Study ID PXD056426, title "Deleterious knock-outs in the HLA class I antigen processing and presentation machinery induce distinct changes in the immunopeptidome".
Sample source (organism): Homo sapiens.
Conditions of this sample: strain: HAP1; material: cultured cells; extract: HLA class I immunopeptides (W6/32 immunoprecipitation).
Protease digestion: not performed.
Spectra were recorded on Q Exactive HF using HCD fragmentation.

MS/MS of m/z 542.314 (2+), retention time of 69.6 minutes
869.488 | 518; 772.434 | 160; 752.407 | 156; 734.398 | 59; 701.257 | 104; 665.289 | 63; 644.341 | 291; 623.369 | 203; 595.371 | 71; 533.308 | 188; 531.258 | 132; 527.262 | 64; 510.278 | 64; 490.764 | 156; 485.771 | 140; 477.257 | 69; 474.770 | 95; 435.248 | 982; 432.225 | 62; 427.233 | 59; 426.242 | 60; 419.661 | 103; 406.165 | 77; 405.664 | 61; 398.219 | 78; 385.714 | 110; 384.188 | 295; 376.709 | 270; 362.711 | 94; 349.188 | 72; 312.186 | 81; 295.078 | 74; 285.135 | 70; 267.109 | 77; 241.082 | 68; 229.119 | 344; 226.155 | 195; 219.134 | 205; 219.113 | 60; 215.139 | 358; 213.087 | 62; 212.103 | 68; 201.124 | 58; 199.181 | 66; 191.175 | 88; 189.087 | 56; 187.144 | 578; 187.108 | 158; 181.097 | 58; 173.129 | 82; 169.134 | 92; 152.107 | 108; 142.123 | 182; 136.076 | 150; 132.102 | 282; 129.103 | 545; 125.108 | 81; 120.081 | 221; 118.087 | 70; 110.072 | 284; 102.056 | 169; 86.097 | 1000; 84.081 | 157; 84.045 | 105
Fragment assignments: [(86.10, "imm. L/I"), (435.25, "y7(2+)"), (187.14, "a2"), (869.49, "y7"), (215.14, "b2"), (229.12, "y2-H2O"), (384.19, "y3"), (644.34, "y5"), (110.07, "imm. H"), (120.08, "imm. F"), (623.37, "int PKLFH"), (226.16, "int PK"), (533.31, "prec-H2O(2+)"), (102.06, "imm. E"), (772.43, "y6"), (84.08, "imm. K-NH3"), (752.41, "int PKLFHE"), (485.77, "y8(2+)"), (531.26, "y4"), (84.05, "imm. E-H2O"), (474.77, "b8-H2O(2+)"), (398.22, "int LFH"), (267.11, "int HE"), (285.14, "int FH"), (118.09, "y1"), (477.26, "y8-NH3(2+)"), (527.26, "int LFHE"), (426.24, "y7-H2O(2+)")]
Peptide candidates:
1. LTPKLFHEV [99%]
Modifications: none; Share of listed intensity explained: 64%; Bond coverage: 7 of 8; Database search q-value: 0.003; Protein match: Nucleolar complex protein 2 homolog (NOC2L, Q9Y3T9); Position in protein: 165-173; Taxon: Homo sapiens; Precursor neutral mass: 1082.613 Da; Stretches of unproven order: H7-E8